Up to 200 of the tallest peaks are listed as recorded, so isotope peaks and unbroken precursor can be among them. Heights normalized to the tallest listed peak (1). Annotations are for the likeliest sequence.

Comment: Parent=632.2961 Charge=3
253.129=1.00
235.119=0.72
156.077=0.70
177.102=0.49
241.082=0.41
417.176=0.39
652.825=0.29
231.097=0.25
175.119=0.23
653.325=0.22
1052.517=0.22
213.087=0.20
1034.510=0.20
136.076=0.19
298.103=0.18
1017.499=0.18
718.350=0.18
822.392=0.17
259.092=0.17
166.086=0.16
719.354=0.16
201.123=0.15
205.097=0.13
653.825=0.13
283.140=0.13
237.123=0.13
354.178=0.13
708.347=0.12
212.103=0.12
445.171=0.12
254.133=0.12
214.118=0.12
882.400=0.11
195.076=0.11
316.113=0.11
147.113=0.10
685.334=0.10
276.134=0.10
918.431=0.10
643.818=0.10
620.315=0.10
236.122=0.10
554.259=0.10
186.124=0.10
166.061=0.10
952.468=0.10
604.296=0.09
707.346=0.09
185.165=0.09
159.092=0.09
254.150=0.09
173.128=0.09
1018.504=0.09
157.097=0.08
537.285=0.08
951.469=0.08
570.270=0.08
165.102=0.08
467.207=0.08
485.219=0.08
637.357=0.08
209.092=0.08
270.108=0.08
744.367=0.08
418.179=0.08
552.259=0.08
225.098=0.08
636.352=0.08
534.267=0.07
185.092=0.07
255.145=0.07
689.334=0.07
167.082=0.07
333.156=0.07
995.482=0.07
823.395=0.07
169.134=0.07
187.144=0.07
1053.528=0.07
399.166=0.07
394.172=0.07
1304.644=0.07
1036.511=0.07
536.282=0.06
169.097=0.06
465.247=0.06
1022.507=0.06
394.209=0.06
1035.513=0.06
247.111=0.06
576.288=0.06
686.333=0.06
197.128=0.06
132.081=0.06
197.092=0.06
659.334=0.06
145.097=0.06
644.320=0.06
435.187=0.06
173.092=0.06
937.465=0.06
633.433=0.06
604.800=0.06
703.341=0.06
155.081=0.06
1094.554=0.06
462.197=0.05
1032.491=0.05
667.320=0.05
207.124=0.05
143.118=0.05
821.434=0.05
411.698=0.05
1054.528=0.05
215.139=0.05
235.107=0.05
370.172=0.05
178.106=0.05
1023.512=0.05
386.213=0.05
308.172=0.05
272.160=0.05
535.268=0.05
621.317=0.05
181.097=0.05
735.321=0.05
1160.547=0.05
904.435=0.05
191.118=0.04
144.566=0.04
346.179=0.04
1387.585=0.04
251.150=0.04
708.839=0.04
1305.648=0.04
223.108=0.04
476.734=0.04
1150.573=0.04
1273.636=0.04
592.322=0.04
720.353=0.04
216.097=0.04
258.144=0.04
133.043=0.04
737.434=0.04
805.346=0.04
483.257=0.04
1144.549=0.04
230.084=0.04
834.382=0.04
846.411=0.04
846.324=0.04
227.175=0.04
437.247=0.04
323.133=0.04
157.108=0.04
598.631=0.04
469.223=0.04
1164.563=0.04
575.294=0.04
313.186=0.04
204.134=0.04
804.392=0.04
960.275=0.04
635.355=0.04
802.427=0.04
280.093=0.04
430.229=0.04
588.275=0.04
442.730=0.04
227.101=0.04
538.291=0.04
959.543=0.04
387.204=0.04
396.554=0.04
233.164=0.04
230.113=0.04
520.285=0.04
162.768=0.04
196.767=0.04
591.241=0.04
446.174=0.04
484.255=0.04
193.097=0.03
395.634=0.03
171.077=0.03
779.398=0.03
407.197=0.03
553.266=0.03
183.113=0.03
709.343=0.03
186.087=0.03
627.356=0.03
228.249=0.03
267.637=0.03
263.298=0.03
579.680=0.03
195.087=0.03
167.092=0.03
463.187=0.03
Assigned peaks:
y2: 253.129
y2-H2O: 235.119
y1: 156.077
b2-H2O: 241.082
y13++: 652.825
a2: 231.097
y13++ isotope: 653.325
b3-H2O: 298.103
y7: 822.392
b2: 259.092
y13++ 2nd isotope: 653.825
int. QPG: 283.140
y3: 354.178
y14-NH3++: 708.347
int. PGG: 212.103
b4-H2O: 445.171
y2 isotope: 254.133
b3: 316.113
y6: 685.334
y13-H2O++: 643.818
y2-H2O isotope: 236.122
y12++: 604.296
int. ASL-H2O: 254.150
y4-H2O: 467.207
y4: 485.219
int. GFQ: 333.156
y7 isotope: 823.395
y13: 1304.644
y9: 1022.507
y6 isotope: 686.333
y13-H2O++ isotope: 644.320
a4: 435.187
y12++ isotope: 604.800
int. EGFQ: 462.197
y6-H2O: 667.320
y7++: 411.698
int. PGGAS: 370.172
y9 isotope: 1023.512
int. ASL: 272.160
int. IMT: 346.179
y13 isotope: 1305.648
y11: 1150.573
int. GAS: 216.097
int. PGGASL: 483.257
int. HSIM: 469.223
b5: 591.241
b4-H2O isotope: 446.174
int. GGA: 186.087
b4: 463.187
ID: EEGFQPGGASLHSIMTPH, very high
Mods: none; Formula: C82H123N23O27S; Calculated monoisotopic mass: 1893.8679 Da; Share of listed intensity explained: 39%; Source protein: Homogentisate 1,2-dioxygenase (hgd, A0A8C4HIJ2); Position in protein: 366-383; Species: Dicentrarchus labrax; Observed mass: 1893.866 Da; Order not fixed by the main ion series: G8-A9, S10-L11, S13-I14

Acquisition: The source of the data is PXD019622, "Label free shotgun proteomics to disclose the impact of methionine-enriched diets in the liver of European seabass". Sample from Dicentrarchus labrax. Conditions of this sample: material: liver; time: 85 days of feeding. Enzymatic digestion was performed using trypsin. Instrument used: Q Exactive.